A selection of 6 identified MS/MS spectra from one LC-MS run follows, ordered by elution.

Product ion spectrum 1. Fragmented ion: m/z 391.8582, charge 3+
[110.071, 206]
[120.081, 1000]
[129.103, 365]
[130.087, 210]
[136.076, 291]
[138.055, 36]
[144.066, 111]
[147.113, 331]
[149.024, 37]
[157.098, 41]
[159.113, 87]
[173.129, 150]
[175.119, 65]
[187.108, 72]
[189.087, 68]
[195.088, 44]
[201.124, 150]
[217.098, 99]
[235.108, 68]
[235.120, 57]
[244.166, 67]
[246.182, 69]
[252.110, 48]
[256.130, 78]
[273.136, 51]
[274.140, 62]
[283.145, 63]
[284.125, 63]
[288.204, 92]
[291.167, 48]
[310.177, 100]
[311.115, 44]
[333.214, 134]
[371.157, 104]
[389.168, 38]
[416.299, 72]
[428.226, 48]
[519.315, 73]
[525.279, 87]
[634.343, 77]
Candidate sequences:
  DTSLTMPHGSK - 0.90
Molecular formula: C48H80N14O18S; Calculated monoisotopic mass: 1172.5496 Da; Mass error: +2.7 ppm; Backbone bonds with an ion: 4 of 10; Source protein: DNA-directed RNA polymerase subunit beta (rpoB, Q8RHI6)
What each peak is: y1 (147.11), y3 (291.17), y4 (428.23), y5 (525.28), y1-H2O (129.10), y1-NH3 (130.09), y3-NH3 (274.14), a2 (189.09), imm. H (110.07)

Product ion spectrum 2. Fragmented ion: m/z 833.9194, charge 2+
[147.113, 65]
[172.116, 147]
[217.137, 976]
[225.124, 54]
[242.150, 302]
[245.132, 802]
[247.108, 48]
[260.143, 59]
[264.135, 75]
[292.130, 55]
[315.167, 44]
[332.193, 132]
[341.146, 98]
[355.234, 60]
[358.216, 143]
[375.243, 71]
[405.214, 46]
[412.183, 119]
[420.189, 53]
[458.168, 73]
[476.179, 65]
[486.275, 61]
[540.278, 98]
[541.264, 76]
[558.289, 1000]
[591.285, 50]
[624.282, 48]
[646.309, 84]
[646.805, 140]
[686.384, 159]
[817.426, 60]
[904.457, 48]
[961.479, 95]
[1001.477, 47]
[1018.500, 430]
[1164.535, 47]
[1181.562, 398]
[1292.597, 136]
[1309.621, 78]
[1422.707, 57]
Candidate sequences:
  MIIQYGGSMKPENAK - 0.99
Molecular formula: C72H119N19O22S2; Calculated monoisotopic mass: 1665.8218 Da; Mass error: +1.4 ppm; Backbone bonds with an ion: 11 of 14; Source protein: Triosephosphate isomerase (tpiA, Q8RDX7)
What each peak is: y1 (147.11), y3 (332.19), y5 (558.29), y6 (686.38), y7 (817.43), y8 (904.46), y9 (961.48), y10 (1018.50), y11 (1181.56), y11++ (591.29), y12 (1309.62), y13 (1422.71), b2 (245.13), b3 (358.22), b4 (486.28), y3-NH3 (315.17), y5-H2O (540.28), y5-NH3 (541.26), y10-NH3 (1001.48), y11-NH3 (1164.54), y12-NH3 (1292.60), y12-H2O++ (646.31), y12-NH3++ (646.81), a2 (217.14), internal IQ (242.15), internal MK (260.14), internal QY-CO (264.14), internal QY (292.13), internal PEN (341.15), internal IIQ (355.23), internal IQY (405.21), internal PENA (412.18)

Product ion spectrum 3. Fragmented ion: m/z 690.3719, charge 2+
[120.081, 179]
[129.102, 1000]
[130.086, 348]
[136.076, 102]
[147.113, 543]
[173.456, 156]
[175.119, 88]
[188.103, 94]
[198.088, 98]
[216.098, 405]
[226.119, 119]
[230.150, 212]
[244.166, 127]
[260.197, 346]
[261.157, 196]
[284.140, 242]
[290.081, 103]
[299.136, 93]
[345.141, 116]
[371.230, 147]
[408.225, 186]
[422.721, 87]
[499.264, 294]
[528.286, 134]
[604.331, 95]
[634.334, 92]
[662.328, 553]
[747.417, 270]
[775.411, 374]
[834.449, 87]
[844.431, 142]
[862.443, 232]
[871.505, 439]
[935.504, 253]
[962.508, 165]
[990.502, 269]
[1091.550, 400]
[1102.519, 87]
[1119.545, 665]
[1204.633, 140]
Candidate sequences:
  NTTKPLM[Oxidation]GIFNK - 0.90
Molecular formula: C61H102N16O18S; Calculated monoisotopic mass: 1378.7279 Da; Mass error: +1.0 ppm; Backbone bonds with an ion: 5 of 11; Source protein: Large ribosomal subunit protein uL3 (rplC, Q8RIF5)
What each peak is: y1 (147.11), y2 (261.16), y3 (408.23), y8 (935.50), b2 (216.10), y1-H2O (129.10), y1-NH3 (130.09), y8-CH4SO (871.51), b2-H2O (198.09), b3-H2O (299.14), a2 (188.10), internal PLM[Oxidation]GI (528.29), imm. F (120.08)
Another precursor seems to contribute: RGGVEYISQELK/2 at m/z 689.87, with y2 (260.20), b5 (499.26), y5 (604.33), b6 (662.33), b7 (775.41), b8 (862.44), b9 (990.50), b10 (1119.55)

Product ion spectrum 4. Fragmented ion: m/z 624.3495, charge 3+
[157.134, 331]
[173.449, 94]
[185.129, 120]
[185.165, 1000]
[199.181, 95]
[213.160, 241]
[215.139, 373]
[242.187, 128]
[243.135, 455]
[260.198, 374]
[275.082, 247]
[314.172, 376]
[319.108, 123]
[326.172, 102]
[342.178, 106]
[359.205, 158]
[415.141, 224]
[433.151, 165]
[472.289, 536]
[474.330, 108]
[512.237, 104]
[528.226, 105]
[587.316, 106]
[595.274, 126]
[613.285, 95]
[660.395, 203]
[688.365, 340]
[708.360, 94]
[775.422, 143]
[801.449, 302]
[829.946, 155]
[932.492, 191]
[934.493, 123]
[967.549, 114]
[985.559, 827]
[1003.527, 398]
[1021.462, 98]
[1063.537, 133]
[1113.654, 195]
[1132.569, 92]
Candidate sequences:
  VINC[Carbamidomethyl]GTIKPLDGETILK - 0.90
Molecular formula: C82H143N21O26S; Calculated monoisotopic mass: 1870.0234 Da; Mass error: +1.8 ppm; Backbone bonds with an ion: 7 of 16; Source protein: Transketolase, pyridine binding domain protein (tkt2, D5RFZ1)
What each peak is: y2 (260.20), y4 (474.33), y6 (660.40), y7 (775.42), y9 (985.56), y10 (1113.65), y15++ (829.95), b2 (213.16), y2-H2O (242.19), y9-H2O (967.55), a2 (185.17), internal C[Carbamidomethyl]GT (319.11), internal PLD (326.17), internal NC[Carbamidomethyl]GT (433.15), internal PLDGE (512.24), internal PLDGET (613.29)
Another precursor seems to contribute: IEAMLTDLPSR/2 at m/z 623.33, with b2 (243.14), b3 (314.17), y3 (359.21), y4 (472.29), y5 (587.32), y6 (688.37), y7 (801.45), y8 (932.49), y9 (1003.53), y10 (1132.57)

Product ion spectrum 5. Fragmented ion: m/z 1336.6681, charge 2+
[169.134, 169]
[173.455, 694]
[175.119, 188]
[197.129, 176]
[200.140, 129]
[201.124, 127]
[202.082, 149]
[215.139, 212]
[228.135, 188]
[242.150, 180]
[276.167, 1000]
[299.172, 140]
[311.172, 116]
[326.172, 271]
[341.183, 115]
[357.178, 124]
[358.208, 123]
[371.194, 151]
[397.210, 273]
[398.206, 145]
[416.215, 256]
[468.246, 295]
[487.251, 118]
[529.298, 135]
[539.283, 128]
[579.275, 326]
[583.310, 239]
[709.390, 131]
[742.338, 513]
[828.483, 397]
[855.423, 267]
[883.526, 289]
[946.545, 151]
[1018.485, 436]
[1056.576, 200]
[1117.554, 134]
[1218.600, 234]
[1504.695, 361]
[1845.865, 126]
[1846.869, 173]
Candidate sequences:
  ITSNIANINNLGNDTVYIYSTDTR - 0.98
Molecular formula: C114H182N32O42; Calculated monoisotopic mass: 2671.3089 Da; Mass error: +4.8 ppm; Backbone bonds with an ion: 13 of 23; Source protein: Autotransporter domain-containing protein (HMPREF0397_1414, D5RDX9)
What each peak is: y1 (175.12), y2 (276.17), y5 (579.28), y6 (742.34), y7 (855.42), y8 (1018.49), y9 (1117.55), y10 (1218.60), y13 (1504.70), y16 (1845.87), b2 (215.14), b4 (416.22), b5 (529.30), b2-H2O (197.13), b4-H2O (398.21), b6-NH3 (583.31), internal NI-CO (200.14), internal TV (201.12), internal SN (202.08), internal NI (228.14), internal NIA (299.17), internal VYIY (539.28), y16 M+1 (1846.87)

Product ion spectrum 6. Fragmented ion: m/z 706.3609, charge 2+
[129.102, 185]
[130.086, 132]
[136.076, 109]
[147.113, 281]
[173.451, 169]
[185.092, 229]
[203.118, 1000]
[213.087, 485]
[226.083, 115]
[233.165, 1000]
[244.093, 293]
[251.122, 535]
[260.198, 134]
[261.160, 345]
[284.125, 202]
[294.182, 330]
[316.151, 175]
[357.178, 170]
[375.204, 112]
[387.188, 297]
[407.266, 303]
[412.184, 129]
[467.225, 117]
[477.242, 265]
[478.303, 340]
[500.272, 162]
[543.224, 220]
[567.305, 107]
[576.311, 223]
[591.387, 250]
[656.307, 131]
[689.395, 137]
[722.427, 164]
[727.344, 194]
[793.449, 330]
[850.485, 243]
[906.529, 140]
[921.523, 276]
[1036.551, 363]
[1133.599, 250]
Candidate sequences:
  FMPDAGAMIAFIK - 0.99
Molecular formula: C66H102N14O16S2; Calculated monoisotopic mass: 1410.7040 Da; Mass error: +2.3 ppm; Backbone bonds with an ion: 10 of 12; Source protein: Putative HAD hydrolase, TIGR01457 family (HMPREF0397_0435, D5RB50)
What each peak is: y1 (147.11), y2 (260.20), y3 (407.27), y4 (478.30), y5 (591.39), y6 (722.43), y8 (850.49), y9 (921.52), y10 (1036.55), y11 (1133.60), y11++ (567.31), y1-H2O (129.10), y1-NH3 (130.09), a2 (251.12), internal DAG (244.09), internal PDA (284.13), internal PDAGA (412.18), internal PDAGAM (543.22)

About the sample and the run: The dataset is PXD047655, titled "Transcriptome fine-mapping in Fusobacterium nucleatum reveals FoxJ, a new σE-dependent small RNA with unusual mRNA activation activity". Species of origin: Fusobacterium nucleatum subsp. nucleatum ATCC 23726. The sample: strain: ATCC 23726; material: cells; genome: NZ_CP028109.1. Protease: trypsin. The fragmentation method was HCD, and the measurements were made on Orbitrap Fusion.